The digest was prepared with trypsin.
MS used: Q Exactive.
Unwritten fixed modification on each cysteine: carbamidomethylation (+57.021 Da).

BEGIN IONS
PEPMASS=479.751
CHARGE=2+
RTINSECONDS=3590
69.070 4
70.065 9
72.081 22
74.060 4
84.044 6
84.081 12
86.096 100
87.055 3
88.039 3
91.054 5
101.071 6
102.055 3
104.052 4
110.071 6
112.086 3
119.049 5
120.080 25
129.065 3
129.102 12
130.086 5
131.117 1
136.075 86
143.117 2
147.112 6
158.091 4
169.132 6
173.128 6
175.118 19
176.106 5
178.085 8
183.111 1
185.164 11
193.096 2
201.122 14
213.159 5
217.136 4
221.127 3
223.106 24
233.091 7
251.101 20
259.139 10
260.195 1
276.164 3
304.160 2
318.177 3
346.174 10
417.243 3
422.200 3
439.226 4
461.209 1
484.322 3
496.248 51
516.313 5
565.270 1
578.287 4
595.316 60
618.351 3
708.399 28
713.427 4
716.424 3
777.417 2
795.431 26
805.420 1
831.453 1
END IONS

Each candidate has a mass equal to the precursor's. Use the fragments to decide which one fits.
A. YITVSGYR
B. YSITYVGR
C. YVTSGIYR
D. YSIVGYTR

Answer: D
Counting the matched b and y ions gives 2 for A, 5 for B, 3 for C and 8 for D.

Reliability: very strong
Peaks accounted for: y1 (175.118) | y2 (276.164) | y3 (439.226) | y4 (496.248) | y5 (595.316) | y6 (708.399) | y7 (795.431) | b2 (251.101) | y1-NH3 (158.091) | y2-NH3 (259.139) | y3-NH3 (422.200) | y5-NH3 (578.287) | y7-H2O (777.417) | b2-H2O (233.091) | b3-H2O (346.174) | a2 (223.106) | int(SI-CO) (173.128) | int(SI-H2O) (183.111) | int(IV-CO) (185.164) | int(SI) (201.122) | int(IV) (213.159) | Imm-V (72.081) | Imm-T (74.060) | Imm-L/I (86.096) | Imm-R-NH3 (112.086) | Imm-Y (136.075)